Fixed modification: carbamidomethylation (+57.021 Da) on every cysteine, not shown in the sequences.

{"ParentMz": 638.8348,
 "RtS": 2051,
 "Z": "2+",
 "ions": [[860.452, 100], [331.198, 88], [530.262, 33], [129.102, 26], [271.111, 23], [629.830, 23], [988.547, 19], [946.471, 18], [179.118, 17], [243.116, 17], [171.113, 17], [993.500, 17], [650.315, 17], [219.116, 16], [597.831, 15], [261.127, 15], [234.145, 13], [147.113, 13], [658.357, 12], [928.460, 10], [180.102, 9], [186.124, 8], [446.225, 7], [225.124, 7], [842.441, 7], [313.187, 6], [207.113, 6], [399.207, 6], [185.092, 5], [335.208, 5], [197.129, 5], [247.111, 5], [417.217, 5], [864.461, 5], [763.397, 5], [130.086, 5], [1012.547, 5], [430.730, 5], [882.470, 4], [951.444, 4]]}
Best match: (+42.01)-M(+15.99)VKPIGFDPSK [85%]
Modifications: acetylation on the N-terminus and oxidation on M1
Theoretical neutral mass: 1275.6533 Da
Precursor mass error: +1.4 ppm
Explained intensity: 77%
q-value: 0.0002
Precursor neutral mass: 1275.655 Da
Order not fixed by the main ion series: M1-V2, G6-F7
Peak assignments:
- 147.113: y(1)+
- 234.145: y(2)+
- 331.198: y(3)+
- 446.225: y(4)+
- 650.315: y(6)+
- 763.397: y(7)+
- 860.452: y(8)+
- 430.730: y(8)++
- 988.547: y(9)+
- 417.217: b(3)+
- 946.471: b(8)+
- 129.102: y(1)-H2O+
- 130.086: y(1)-NH3+
- 313.187: y(3)-H2O+
- 842.441: y(8)-H2O+
- 225.124: b(2)-CH4SO+
- 271.111: b(2)-H2O+
- 399.207: b(3)-H2O+
- 882.470: b(8)-CH4SO+
- 928.460: b(8)-H2O+
- 261.127: a(2)+
- 629.830: prec-H2O++
- 171.113: internal-IG
- 185.092: internal-PS
- 530.262: internal-PIGFD

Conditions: The analysed material came from Prevotella intermedia ATCC 25611 = DSM 20706. Experimental condition: strain: ATCC 25611. Proteolysis: trypsin. The instrument used was Orbitrap Fusion Lumos.